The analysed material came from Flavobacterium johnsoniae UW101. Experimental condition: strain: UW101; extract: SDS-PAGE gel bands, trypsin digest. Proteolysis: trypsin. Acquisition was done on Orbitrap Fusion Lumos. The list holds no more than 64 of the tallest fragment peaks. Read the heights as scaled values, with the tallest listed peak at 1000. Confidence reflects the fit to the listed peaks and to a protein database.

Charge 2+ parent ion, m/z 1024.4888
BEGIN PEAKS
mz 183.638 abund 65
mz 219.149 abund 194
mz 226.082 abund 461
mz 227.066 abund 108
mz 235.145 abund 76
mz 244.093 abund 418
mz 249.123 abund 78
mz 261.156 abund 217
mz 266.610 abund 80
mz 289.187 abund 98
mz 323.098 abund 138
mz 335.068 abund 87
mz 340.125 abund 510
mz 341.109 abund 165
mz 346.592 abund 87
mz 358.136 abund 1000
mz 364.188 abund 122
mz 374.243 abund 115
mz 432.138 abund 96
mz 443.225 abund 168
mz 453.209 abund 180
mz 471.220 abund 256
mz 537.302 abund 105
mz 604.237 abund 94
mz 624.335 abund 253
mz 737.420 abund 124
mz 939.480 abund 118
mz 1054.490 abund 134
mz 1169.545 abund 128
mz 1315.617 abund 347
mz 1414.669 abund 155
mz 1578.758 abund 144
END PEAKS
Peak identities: 358.136 (b3+) | 340.125 (b3-H2O+) | 226.082 (b2-H2O+) | 244.093 (b2+) | 1315.617 (y11+) | 471.220 (b4+) | 624.335 (y5+) | 261.156 (y2+) | 453.209 (b4-H2O+) | 443.225 (a4+) | 341.109 (b3-NH3+) | 737.420 (y6+) | 364.188 (LSY internal) | 939.480 (y8+) | 374.243 (y3+) | 227.066 (b2-NH3+) | 537.302 (y4+) | 432.138 (NDSD internal)
Proposed peptides:
#1 (ac)-SNNIYVFNDSDLSYLNK, 65%